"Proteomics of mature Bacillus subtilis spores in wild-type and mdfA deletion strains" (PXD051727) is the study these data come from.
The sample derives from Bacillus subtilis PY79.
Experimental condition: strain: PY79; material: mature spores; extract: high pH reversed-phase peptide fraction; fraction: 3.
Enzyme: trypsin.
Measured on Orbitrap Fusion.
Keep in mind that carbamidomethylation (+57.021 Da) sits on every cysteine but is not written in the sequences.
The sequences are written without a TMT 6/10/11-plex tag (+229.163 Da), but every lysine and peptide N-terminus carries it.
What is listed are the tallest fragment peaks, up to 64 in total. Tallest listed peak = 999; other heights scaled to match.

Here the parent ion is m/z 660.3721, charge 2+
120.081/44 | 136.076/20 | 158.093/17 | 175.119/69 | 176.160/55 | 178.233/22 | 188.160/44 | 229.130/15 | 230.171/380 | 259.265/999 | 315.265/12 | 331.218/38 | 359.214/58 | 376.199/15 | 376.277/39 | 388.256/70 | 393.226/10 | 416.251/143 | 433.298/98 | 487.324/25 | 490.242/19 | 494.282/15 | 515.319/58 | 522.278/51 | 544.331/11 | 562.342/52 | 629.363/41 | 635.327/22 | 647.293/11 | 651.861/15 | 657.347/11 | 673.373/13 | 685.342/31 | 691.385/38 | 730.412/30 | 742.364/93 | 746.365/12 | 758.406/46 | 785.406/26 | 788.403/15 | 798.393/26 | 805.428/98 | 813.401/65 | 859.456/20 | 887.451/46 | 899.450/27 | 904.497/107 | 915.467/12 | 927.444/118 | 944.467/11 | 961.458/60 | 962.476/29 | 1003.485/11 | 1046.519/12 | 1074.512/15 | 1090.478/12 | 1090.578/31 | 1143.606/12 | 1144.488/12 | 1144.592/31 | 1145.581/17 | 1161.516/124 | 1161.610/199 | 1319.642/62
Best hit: WVNEEGK (near certain)
Formula: C54[13C]8H96N12[15N]2O17; Calculated monoisotopic mass: 1318.7287 Da; Intensity explained: 37%; Bonds covered: 6 of 6; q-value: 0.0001; Protein match: Catalase X (katX, P94377); Position in protein: 235-241; Residues whose order the peaks leave open: none
Peak annotations:
120.081/44 (unassigned) | 136.076/20 (unassigned) | 158.093/17 (unassigned) | 175.119/69 (unassigned) | 176.160/55 (unassigned) | 178.233/22 (unassigned) | 188.160/44 (unassigned) | 229.130/15 (unassigned) | 230.171/380 (intact tag) | 259.265/999 (unassigned) | 315.265/12 (unassigned) | 331.218/38 (unassigned) | 359.214/58 (unassigned) | 376.199/15 (unassigned) | 376.277/39 (y1) | 388.256/70 (a1) | 393.226/10 (unassigned) | 416.251/143 (b1) | 433.298/98 (y2) | 487.324/25 (a2) | 490.242/19 (unassigned) | 494.282/15 (unassigned) | 515.319/58 (b2) | 522.278/51 (unassigned) | 544.331/11 (y3-H2O) | 562.342/52 (y3) | 629.363/41 (b3) | 635.327/22 (unassigned) | 647.293/11 (unassigned) | 651.861/15 (precursor-NH3++) | 657.347/11 (unassigned) | 673.373/13 (y4-H2O) | 685.342/31 (unassigned) | 691.385/38 (y4) | 730.412/30 (a4) | 742.364/93 (unassigned) | 746.365/12 (unassigned) | 758.406/46 (b4) | 785.406/26 (unassigned) | 788.403/15 (y5-NH3) | 798.393/26 (unassigned) | 805.428/98 (y5) | 813.401/65 (unassigned) | 859.456/20 (a5) | 887.451/46 (b5) | 899.450/27 (unassigned) | 904.497/107 (y6) | 915.467/12 (unassigned) | 927.444/118 (b6-NH3) | 944.467/11 (b6) | 961.458/60 (unassigned) | 962.476/29 (unassigned) | 1003.485/11 (unassigned) | 1046.519/12 (unassigned) | 1074.512/15 (unassigned) | 1090.478/12 (unassigned) | 1090.578/31 (unassigned) | 1143.606/12 (unassigned) | 1144.488/12 (unassigned) | 1144.592/31 (unassigned) | 1145.581/17 (unassigned) | 1161.516/124 (unassigned) | 1161.610/199 (unassigned) | 1319.642/62 (unassigned)
Likely also present: EYYGANFAR, 2+, precursor 660.33. Ions: y1 175.119, y3 393.226, b2 522.278, y6 635.327, b3 685.342, b4 742.364, y7 798.393, b5 813.401, y8 961.458, b7 1074.512